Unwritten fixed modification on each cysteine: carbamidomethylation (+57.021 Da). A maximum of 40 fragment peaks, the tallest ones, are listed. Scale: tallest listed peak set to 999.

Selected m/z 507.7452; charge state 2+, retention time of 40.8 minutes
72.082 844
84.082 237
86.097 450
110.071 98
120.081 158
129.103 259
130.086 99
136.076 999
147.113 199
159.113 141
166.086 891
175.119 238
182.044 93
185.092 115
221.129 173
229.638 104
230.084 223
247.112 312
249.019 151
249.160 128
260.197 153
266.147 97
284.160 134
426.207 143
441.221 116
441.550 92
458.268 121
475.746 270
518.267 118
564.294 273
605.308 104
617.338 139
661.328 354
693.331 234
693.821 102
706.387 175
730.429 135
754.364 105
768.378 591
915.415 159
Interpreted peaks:
* 72.082 = imm(V)
* 84.082 = imm(K-NH3)
* 86.097 = imm(L/I)
* 129.103 = y1-H2O
* 130.086 = y1-NH3
* 136.076 = imm(Y)
* 147.113 = y1
* 247.112 = b2
* 260.197 = y2
* 475.746 = precursor-CH4SO++
* 768.378 = y6
* 915.415 = y7
Sequence: VM[+15.9949]YESELK [99%]
PTMs: oxidation on M2; Formula: C44H71N9O16S; Theoretical neutral mass: 1013.4739 Da; Cleavages seen: 4 of 7; Protein: Ifa-1 (WBGene00093410, A0A2A6D1W1); Protein positions: 1098-1105; Order taken from the database: Y3-E6

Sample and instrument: The study covers Caenorhabditis briggsae and Pristionchus pacificus. Sample details: material: whole animals (gravid adults); genotype: wild type; treatment: IgG control (rabbit IgG); time: adult; extract: immunoprecipitation. The proteins underwent trypsin digestion. Mass spectrometer Q Exactive Plus, fragmentation HCD.